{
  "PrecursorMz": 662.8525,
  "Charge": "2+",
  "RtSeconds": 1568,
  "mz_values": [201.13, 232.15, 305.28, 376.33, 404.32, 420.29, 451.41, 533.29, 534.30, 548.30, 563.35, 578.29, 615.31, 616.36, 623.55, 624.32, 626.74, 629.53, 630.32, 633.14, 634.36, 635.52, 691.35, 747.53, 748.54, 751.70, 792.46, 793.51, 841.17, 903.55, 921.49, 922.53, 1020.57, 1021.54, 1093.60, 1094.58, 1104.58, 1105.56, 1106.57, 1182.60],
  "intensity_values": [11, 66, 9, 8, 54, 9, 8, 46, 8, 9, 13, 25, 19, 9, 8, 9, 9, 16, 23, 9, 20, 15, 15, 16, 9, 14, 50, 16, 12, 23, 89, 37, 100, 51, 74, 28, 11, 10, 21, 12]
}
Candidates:
- (itraq8)-VETISSGDGR, probability 99%
Modified residues: an iTRAQ 8-plex tag on the N-terminus
Chemical formula: C47[13C]7H93N16[15N]O21
Calculated mass: 1323.6937 Da
Intensity explained: 59%
Cleavages seen: 5 of 9
Specificity: one end was not made by the enzyme
Residues whose order the peaks leave open: S5-D8, G9-R10
Identified fragments:
232.15  y2
376.33  a1
404.32  b1
533.29  b2
534.30  b2 13C
578.29  y6
634.36  b3
691.35  y7
747.53  b4
748.54  b4 13C
792.46  y8
793.51  y8 13C
903.55  b6-H2O
921.49  y9
922.53  y9 13C
1093.60  b8
1094.58  b8 13C

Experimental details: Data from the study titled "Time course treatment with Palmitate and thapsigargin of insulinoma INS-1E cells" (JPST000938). Taxonomy: Rattus rattus. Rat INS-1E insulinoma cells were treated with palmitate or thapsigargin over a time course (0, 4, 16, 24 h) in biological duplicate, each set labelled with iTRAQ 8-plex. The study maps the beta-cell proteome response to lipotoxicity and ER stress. The sample: material: INS-1E insulinoma cells; strain: INS-1E. Digested with trypsin. Instrument used: LTQ Orbitrap Velos. Fragmentation used: CID. Low-resolution MS/MS; allow 0.5 m/z on fragment masses.